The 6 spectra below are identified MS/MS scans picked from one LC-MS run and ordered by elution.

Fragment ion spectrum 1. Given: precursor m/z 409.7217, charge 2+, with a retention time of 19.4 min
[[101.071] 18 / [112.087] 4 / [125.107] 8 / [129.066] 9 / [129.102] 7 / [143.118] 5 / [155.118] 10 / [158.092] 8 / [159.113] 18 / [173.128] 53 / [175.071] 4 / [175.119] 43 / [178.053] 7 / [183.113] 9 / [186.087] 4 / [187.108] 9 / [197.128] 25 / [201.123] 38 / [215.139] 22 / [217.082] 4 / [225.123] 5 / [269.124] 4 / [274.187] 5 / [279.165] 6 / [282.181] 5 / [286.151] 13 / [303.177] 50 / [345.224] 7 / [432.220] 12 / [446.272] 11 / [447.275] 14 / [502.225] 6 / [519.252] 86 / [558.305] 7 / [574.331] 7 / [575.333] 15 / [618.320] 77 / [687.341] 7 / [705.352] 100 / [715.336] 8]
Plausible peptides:
1) LSVSEQR, very high
Elemental formula: C33H59N11O13
Mass error: -0.7 ppm
Backbone bonds with an ion: 6 of 6
Observed mass: 817.429 Da
Interpreted peaks: 175.119 y1, 303.177 y2, 432.220 y3, 519.252 y4, 618.320 y5, 705.352 y6, 201.123 b2, 158.092 y1-NH3, 286.151 y2-NH3, 502.225 y4-NH3, 687.341 y6-H2O, 183.113 b2-H2O, 282.181 b3-H2O, 173.128 a2, 159.113 internal SV-CO, 187.108 internal SV, 217.082 internal SE, 101.071 Q immonium, 112.087 R-NH3 immonium

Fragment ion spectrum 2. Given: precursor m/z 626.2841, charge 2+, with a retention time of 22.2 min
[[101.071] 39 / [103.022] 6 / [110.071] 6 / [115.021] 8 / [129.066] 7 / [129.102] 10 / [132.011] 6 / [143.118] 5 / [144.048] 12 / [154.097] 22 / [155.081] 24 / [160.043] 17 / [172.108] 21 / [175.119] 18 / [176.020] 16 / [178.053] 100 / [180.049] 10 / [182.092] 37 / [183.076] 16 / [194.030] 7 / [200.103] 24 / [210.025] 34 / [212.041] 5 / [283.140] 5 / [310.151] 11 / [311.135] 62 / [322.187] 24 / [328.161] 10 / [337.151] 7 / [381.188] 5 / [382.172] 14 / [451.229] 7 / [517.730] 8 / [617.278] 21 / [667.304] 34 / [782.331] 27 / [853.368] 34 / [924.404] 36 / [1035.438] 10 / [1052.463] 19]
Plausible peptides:
1) QAQAADSEEFR, very high
Elemental formula: C51H78N16O21
Mass error: +0.7 ppm
Backbone bonds with an ion: 8 of 10
Observed mass: 1250.554 Da
Interpreted peaks: 175.119 y1, 322.187 y2, 451.229 y3, 667.304 y5, 782.331 y6, 853.368 y7, 924.404 y8, 1052.463 y9, 200.103 b2, 328.161 b3, 1035.438 y9-NH3, 517.730 y9-H2O^2, 182.092 b2-H2O, 183.076 b2-NH3, 310.151 b3-H2O, 311.135 b3-NH3, 381.188 b4-H2O, 382.172 b4-NH3, 101.071 a1, 172.108 a2, 617.278 precursor-H2O^2

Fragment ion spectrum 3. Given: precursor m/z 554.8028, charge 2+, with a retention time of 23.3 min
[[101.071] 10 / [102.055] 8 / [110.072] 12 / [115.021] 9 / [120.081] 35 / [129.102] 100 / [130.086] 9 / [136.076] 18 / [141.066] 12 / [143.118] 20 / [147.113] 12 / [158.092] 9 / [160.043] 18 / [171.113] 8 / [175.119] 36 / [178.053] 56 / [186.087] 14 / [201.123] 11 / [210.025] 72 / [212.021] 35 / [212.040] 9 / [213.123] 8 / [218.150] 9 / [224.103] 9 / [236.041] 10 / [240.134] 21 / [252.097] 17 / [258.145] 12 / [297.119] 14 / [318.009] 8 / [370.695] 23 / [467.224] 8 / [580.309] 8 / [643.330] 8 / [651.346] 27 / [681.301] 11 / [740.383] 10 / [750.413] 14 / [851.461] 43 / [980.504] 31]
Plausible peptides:
1) KETVAIYER, very high
Elemental formula: C49H81N13O16
Mass error: -1.2 ppm
Backbone bonds with an ion: 7 of 8
Observed mass: 1107.591 Da
Interpreted peaks: 175.119 y1, 467.224 y3, 580.309 y4, 651.346 y5, 750.413 y6, 851.461 y7, 980.504 y8, 258.145 b2, 158.092 y1-NH3, 240.134 b2-H2O, 102.055 E immonium, 136.076 Y immonium

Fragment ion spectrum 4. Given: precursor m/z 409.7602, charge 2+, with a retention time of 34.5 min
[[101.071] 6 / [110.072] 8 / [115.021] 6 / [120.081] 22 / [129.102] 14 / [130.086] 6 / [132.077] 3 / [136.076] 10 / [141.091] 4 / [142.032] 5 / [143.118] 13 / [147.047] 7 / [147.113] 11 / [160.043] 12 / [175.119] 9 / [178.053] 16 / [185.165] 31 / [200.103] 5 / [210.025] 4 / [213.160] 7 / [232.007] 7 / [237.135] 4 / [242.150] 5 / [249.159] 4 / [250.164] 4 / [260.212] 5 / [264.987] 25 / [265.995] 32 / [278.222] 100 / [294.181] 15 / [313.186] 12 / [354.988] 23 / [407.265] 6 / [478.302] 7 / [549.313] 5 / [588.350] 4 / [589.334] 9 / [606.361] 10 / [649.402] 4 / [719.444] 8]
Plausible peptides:
1) VLQALFK, very high
Elemental formula: C40H67N9O9
Mass error: -0.4 ppm
Backbone bonds with an ion: 6 of 6
Observed mass: 817.506 Da
Interpreted peaks: 147.113 y1, 294.181 y2, 407.265 y3, 478.302 y4, 606.361 y5, 719.444 y6, 213.160 b2, 129.102 y1-H2O, 130.086 y1-NH3, 589.334 y5-NH3, 185.165 a2, 313.186 internal LQA, 101.071 Q immonium, 120.081 F immonium

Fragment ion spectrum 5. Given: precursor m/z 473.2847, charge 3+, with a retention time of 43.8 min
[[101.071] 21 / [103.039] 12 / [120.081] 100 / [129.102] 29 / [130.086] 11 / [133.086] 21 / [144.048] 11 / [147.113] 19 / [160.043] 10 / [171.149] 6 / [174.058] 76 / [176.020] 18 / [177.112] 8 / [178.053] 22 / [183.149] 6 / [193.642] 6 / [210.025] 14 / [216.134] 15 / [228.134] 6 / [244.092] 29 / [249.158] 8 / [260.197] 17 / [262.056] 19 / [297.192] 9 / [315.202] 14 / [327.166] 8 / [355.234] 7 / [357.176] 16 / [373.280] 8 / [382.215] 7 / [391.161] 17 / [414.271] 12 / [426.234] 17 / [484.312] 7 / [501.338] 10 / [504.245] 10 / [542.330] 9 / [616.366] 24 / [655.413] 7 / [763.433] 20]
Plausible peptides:
1) SKVVQLFDQLLK, very high
Elemental formula: C66H112N16O18
Mass error: -1.3 ppm
Backbone bonds with an ion: 10 of 11
Observed mass: 1416.832 Da
Interpreted peaks: 147.113 y1, 260.197 y2, 373.280 y3, 501.338 y4, 616.366 y5, 763.433 y6, 216.134 b2, 315.202 b3, 414.271 b4, 542.330 b5, 655.413 b6, 129.102 y1-H2O, 130.086 y1-NH3, 484.312 y4-NH3, 297.192 b3-H2O, 228.134 internal VQ, 244.092 internal DQ, 355.234 internal QLL, 357.176 internal DQL, 391.161 internal FDQ, 504.245 internal QLFD, 101.071 Q immonium, 120.081 F immonium

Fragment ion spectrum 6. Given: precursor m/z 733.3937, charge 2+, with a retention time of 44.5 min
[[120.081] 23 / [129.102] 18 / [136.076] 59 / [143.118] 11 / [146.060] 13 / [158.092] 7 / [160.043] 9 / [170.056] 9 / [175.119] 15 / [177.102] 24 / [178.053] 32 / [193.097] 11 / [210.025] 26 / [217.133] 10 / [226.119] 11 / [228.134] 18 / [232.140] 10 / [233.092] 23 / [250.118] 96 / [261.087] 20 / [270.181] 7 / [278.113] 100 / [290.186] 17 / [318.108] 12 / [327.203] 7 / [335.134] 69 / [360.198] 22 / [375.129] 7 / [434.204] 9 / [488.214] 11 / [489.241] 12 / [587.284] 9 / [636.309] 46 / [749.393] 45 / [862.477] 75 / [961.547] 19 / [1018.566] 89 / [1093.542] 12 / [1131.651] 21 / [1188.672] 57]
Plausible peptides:
1) NYGLGVLIFEQGR, very high
Elemental formula: C67H104N18O19
Mass error: +0.2 ppm
Backbone bonds with an ion: 11 of 12
Observed mass: 1464.773 Da
Interpreted peaks: 175.119 y1, 232.140 y2, 360.198 y3, 489.241 y4, 636.309 y5, 749.393 y6, 862.477 y7, 961.547 y8, 1018.566 y9, 1131.651 y10, 1188.672 y11, 278.113 b2, 335.134 b3, 158.092 y1-NH3, 261.087 b2-NH3, 318.108 b3-NH3, 488.214 b5-NH3, 587.284 b6-NH3, 250.118 a2, 228.134 internal GLG, 270.181 internal LGV, 327.203 internal GLGV, 120.081 F immonium, 136.076 Y immonium

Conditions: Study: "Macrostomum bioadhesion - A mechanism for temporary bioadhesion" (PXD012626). The specimen is from Macrostomum lignano. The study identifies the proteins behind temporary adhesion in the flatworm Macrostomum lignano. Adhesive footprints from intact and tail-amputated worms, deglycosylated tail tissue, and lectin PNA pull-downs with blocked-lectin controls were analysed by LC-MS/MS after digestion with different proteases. Sample conditions: strain: DV1; material: adhesive footprints. The proteins had been digested by trypsin. Run on Q Exactive, fragmented with HCD.